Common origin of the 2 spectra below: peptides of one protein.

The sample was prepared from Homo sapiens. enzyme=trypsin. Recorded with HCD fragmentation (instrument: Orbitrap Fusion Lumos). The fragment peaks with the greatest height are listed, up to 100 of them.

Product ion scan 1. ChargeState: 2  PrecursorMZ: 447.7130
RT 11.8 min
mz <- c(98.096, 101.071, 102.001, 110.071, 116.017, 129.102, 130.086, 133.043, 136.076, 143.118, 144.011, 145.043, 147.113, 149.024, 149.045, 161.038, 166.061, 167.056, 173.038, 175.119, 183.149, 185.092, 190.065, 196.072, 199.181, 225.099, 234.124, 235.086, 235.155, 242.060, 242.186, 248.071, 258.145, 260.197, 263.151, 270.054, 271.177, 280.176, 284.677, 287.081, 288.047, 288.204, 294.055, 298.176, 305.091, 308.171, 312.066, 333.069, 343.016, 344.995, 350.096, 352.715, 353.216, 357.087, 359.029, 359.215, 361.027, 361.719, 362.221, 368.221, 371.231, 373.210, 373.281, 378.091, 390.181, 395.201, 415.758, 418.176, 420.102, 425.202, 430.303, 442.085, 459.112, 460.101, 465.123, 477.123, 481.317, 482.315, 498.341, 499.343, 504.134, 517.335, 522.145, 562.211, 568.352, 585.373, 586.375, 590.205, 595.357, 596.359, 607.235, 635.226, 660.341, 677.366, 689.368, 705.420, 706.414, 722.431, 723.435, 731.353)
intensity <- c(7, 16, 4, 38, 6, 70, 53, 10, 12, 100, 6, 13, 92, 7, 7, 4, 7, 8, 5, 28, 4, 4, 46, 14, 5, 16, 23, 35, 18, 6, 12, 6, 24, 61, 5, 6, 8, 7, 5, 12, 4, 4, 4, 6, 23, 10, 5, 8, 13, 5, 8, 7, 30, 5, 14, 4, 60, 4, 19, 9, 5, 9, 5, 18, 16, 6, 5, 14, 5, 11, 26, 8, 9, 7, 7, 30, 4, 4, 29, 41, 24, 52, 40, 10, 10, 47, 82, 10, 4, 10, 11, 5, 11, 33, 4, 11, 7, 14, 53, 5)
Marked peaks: 147.113 [y1+], 129.102 [y1-H2O+], 260.197 [y2+], 130.086 [y1-NH3+], 517.335 [y5+], 190.065 [a1+], 522.145 [b4+], 677.366 [y6+], 430.303 [y4+], 504.134 [b4-H2O+], 258.145 [int SGI], 305.091 [int C[+57.0215]SG], 378.091 [b2+], 418.176 [int C[+57.0215]SGI], 242.186 [y2-H2O+], 287.081 [int C[+57.0215]SG-H2O], 607.235 [a5+], 660.341 [y6-NH3+], 133.043 [Imm-C(cam)], 350.096 [a2+], 465.123 [b3+], 635.226 [b5+], 373.281 [y3+], 371.231 [int SGIL]
Candidates, best first:
#1 [+57.0215]-C[+57.0215]C[+57.0215]SGILK [fairly high]

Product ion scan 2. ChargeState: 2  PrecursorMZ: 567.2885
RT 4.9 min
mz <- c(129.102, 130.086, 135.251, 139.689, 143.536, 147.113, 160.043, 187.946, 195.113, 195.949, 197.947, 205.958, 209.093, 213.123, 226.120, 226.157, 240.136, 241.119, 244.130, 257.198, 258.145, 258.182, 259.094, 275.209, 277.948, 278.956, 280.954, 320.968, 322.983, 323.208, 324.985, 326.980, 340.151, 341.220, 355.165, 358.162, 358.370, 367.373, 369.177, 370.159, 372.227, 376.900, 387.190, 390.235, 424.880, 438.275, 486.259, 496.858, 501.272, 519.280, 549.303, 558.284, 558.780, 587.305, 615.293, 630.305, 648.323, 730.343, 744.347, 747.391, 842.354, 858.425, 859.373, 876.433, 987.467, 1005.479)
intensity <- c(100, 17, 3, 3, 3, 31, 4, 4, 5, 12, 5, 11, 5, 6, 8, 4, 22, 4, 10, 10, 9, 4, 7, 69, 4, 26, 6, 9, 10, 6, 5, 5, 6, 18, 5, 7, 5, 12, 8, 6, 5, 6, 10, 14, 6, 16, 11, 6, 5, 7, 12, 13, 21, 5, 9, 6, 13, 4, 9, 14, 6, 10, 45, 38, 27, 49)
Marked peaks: 129.102 [y1-H2O+], 275.209 [y2+], 1005.479 [y8+], 859.373 [b7+], 876.433 [y7+], 147.113 [y1+], 987.467 [b8+], 240.136 [b2-H2O+], 558.780 [precursor-NH3++], 130.086 [y1-NH3+], 747.391 [y6+], 390.235 [y3+], 648.323 [y5+], 558.284 [precursor-H2O++], 486.259 [b4+], 257.198 [y2-H2O+], 858.425 [y7-H2O+], 387.190 [b3+], 244.130 [int N[+0.9840]K], 744.347 [b6+], 258.145 [b2+], 369.177 [b3-H2O+], 259.094 [int EE], 358.162 [int EEV], 519.280 [y4+], 842.354 [b7-NH3+], 370.159 [b3-NH3+], 340.151 [int EEV-H2O], 630.305 [y5-H2O+], 372.227 [y3-H2O+], 501.272 [y4-H2O+], 241.119 [b2-NH3+], 258.182 [y2-NH3+]
Candidates, best first:
#1 KEEVEEN[+0.9840]KK [high]

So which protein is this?
Bromodomain-containing protein 4 (BRD4, O60885).

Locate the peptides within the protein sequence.
CCSGILK (356-362), KEEVEENKK (554-562).

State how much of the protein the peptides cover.
16 of 1362 amino acid residues (1%).